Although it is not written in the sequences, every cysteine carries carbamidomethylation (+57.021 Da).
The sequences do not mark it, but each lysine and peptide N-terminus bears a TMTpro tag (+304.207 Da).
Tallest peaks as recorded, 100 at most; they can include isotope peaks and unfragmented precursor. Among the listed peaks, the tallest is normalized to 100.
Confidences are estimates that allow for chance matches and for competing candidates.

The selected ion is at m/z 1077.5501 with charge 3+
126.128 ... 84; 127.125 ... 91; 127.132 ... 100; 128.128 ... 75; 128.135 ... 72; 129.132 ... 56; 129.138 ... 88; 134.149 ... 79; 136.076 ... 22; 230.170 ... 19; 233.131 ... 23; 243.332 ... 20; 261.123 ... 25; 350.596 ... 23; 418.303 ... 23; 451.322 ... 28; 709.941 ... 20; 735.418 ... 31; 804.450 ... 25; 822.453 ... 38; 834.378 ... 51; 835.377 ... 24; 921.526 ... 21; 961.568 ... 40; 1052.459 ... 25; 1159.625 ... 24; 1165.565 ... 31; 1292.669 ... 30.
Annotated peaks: {"126.128": "reporter", "127.125": "reporter", "127.132": "reporter", "128.128": "reporter", "128.135": "reporter", "129.132": "reporter", "129.138": "reporter", "134.149": "reporter", "136.076": "Y immonium", "233.131": "PY-CO internal", "261.123": "PY internal", "418.303": "b1", "735.418": "b4", "804.450": "b5-H2O", "822.453": "b5", "834.378": "y7", "835.377": "y7 isotope", "921.526": "b6", "1052.459": "y9", "1292.669": "b9"}
Candidates, best first:
* LSTESVQDQLPYSVTLISMPATTECR (confidence 90%)
Monoisotopic mass: 3229.6171 Da | Intensity explained: 83% | Backbone bonds with an ion: 7 of 25 | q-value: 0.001 | Observed mass: 3229.628 Da | Order not fixed by the main ion series: S2-E4, Q7-Q9, L10-I17, S18-M19, P20-R26

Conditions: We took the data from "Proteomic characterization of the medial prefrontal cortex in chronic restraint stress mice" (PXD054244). This sample is of Mus musculus origin. Experimental condition: material: medial prefrontal cortex. Proteins were subjected to digestion with trypsin. Acquired on Orbitrap Fusion Lumos.